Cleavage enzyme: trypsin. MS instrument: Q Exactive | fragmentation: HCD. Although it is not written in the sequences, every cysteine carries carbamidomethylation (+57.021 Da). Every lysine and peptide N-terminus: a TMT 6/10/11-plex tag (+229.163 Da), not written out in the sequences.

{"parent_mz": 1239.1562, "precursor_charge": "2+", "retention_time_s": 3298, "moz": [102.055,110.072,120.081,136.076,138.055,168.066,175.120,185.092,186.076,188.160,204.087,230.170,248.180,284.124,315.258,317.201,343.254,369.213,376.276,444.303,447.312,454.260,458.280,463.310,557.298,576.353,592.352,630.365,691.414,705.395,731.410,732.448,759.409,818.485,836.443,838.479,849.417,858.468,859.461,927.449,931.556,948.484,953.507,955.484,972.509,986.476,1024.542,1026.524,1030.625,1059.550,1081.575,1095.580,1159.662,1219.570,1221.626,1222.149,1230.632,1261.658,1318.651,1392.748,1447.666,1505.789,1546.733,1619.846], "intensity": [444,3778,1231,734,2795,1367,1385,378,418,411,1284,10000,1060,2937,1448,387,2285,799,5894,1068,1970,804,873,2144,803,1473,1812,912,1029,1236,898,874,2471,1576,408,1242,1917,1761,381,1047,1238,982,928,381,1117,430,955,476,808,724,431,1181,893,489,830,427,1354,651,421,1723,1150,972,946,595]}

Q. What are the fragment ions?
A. {"376.276": "y1 +K", "447.312": "y2 +A", "576.353": "y3 +E", "705.395": "y4 +E", "818.485": "y5 +L", "931.556": "y6 +L", "1030.625": "y7 +V", "1159.662": "y8 +E", "1505.789": "y11 +SCV", "1619.846": "y12 +N", "343.254": "b1 +L", "444.303": "b2 +T", "630.365": "b4 +GE", "759.409": "b5 +E", "858.468": "b6 +V", "972.509": "b7 +N", "1059.550": "b8 +S", "1219.570": "b9 +C", "1318.651": "b10 +V", "1447.666": "b11 +E", "1546.733": "b12 +V", "955.484": "b7-NH3", "315.258": "a1", "731.410": "a5", "1230.632": "precursor-NH3++", "102.055": "immonium E", "230.170": "tag ion"}

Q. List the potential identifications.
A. LTGEEVNSCVEVLLEEAK
Estimated confidence: probable

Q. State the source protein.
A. Cysteine--tRNA ligase, cytoplasmic (CARS1, P49589), residues 174 to 191.

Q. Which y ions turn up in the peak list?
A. y1, y2, y3, y4, y5, y6, y7, y8, y11 and y12.

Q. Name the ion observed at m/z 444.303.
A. It is b2 at m/z 444.303: the first 2 residues (LT), charge 1+.